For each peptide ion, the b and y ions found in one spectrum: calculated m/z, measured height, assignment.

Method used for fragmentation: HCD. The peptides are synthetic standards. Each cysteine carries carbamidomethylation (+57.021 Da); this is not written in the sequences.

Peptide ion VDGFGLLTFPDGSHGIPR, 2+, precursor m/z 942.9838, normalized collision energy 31
175.119   0.04 y_1
215.103   0.04 b_2
272.124   0.10 b_3
272.172   0.24 y_2
385.256   0.04 y_3
419.193   0.01 b_4
442.277   0.10 y_4
468.238   0.06 y_9++
476.214   0.04 b_5
541.773   0.04 y_10++
579.336   0.05 y_5
589.298   0.09 b_6
648.838   0.02 y_12++
666.368   0.01 y_6
702.382   0.02 b_7
705.380   0.01 y_13++
723.390   0.43 y_7
733.891   0.01 y_14++
803.430   0.03 b_8
838.417   0.05 y_8
935.469   1.00 y_9
1082.538   0.44 y_10
1183.585   0.57 y_11
1296.670   0.35 y_12
1409.754   0.02 y_13
1466.775   0.06 y_14

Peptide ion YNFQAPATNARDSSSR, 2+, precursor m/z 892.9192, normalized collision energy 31
175.119   0.01 y_1
278.114   0.03 b_2
425.182   0.01 b_3
436.215   0.06 y_4
581.284   0.02 y_11++
754.366   0.01 y_14++
892.423   0.04 y_8
893.415   1.00 b_8
1161.561   0.01 y_11
1349.623   0.03 b_12

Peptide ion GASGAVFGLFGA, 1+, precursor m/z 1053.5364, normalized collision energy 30
273.119   0.27 b_4
294.145   0.56 y_3
344.156   1.00 b_5
443.225   0.39 b_6
464.250   0.14 y_5
590.293   0.43 b_7
611.319   0.46 y_6
647.315   0.33 b_8
760.399   0.58 b_9
907.467   0.18 b_10

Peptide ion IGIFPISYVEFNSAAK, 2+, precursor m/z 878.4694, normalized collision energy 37
147.113   0.14 y_1
171.113   0.52 b_2
218.150   0.22 y_2
284.197   1.00 b_3
289.187   0.17 y_3
376.219   0.30 y_4
431.265   0.05 b_4
490.262   0.44 y_5
528.318   0.05 b_5
637.330   0.63 y_6
663.340   0.06 y_12++
736.875   0.02 y_13++
766.373   0.60 y_7
865.441   0.44 y_8
1028.505   0.32 y_9
1115.537   0.91 y_10
1228.621   0.23 y_11
1325.674   0.59 y_12
1472.742   0.05 y_13